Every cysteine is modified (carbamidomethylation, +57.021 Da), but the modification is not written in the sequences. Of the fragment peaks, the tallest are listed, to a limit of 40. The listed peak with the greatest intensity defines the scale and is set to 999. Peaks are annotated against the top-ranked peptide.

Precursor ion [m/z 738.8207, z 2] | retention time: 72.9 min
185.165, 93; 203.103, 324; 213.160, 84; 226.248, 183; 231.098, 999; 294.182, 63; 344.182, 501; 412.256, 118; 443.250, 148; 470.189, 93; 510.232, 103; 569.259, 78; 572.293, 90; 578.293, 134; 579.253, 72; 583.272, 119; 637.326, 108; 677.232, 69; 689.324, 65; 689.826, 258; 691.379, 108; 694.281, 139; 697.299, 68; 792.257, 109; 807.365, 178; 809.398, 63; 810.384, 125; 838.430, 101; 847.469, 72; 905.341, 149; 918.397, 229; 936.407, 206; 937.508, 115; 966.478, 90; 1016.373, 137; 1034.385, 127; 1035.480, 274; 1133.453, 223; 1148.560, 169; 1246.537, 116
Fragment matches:
mz,ion
510.232,y(4)+
677.232,y(5)+
792.257,y(6)+
905.341,y(7)+
1034.385,y(8)+
1133.453,y(9)+
1246.537,y(10)+
231.098,b(2)+
344.182,b(3)+
443.250,b(4)+
572.293,b(5)+
412.256,y(4)-H3PO4+
579.253,y(5)-H3PO4+
694.281,y(6)-H3PO4+
807.365,y(7)-H3PO4+
936.407,y(8)-H3PO4+
1016.373,y(8)-H2O+
1035.480,y(9)-H3PO4+
1148.560,y(10)-H3PO4+
966.478,b(9)-H3PO4+
203.103,a(2)+
689.826,precursor-H3PO4++
185.165,int(IV-CO)
213.160,int(IV)
Best hit: TEIVELDS(ph)PVS(ph)K - 0.99
Mods: phosphorylation on S8 and phosphorylation on S11; Molecular formula: C57H99N13O28P2; Theoretical neutral mass: 1475.6198 Da; Matched intensity: 73%; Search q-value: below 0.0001; Measured neutral mass: 1475.627 Da

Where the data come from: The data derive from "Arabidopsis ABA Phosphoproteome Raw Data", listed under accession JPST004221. This sample is of Arabidopsis thaliana origin. Conditions of this sample: strain: Col-0; genotype: wild type; material: root; treatment: abscisic acid (ABA); dose: 50 µM; time: 0 min; extract: phosphopeptide enrichment (HAMMOC). Proteolysis was carried out with trypsin. Acquisition details: instrument Q Exactive, fragmentation HCD.